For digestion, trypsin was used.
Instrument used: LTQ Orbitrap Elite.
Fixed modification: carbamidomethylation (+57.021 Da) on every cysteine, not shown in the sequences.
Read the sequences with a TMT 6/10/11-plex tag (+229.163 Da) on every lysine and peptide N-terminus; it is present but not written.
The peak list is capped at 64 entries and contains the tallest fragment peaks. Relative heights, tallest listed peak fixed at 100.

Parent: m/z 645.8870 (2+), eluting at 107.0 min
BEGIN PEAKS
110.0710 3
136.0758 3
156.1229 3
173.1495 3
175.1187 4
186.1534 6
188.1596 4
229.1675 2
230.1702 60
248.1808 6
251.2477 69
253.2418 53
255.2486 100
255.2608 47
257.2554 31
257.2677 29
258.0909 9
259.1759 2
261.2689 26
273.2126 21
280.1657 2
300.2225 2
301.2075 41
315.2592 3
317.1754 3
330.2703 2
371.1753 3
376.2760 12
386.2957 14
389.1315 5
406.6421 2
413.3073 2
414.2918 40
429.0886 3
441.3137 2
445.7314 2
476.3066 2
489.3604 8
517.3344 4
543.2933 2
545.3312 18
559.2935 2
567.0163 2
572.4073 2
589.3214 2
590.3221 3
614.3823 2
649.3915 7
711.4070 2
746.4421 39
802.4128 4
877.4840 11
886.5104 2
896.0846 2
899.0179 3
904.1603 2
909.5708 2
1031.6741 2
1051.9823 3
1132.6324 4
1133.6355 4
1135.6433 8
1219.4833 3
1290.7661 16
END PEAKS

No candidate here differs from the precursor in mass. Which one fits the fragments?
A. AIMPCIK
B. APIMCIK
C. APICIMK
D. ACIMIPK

Choice A (AIMPCIK).

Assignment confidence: 99%
Assigned peaks:
cleaved tag 230.1702
a1 273.2126
b1 301.2075
int(PCI) 371.1753
y1 376.2760
a2 386.2957
int(MPC) 389.1315
b2 414.2918
y2 489.3604
a3 517.3344
b3 545.3312
y3 649.3915
y4 746.4421
b5 802.4128
y5 877.4840
prec 1290.7661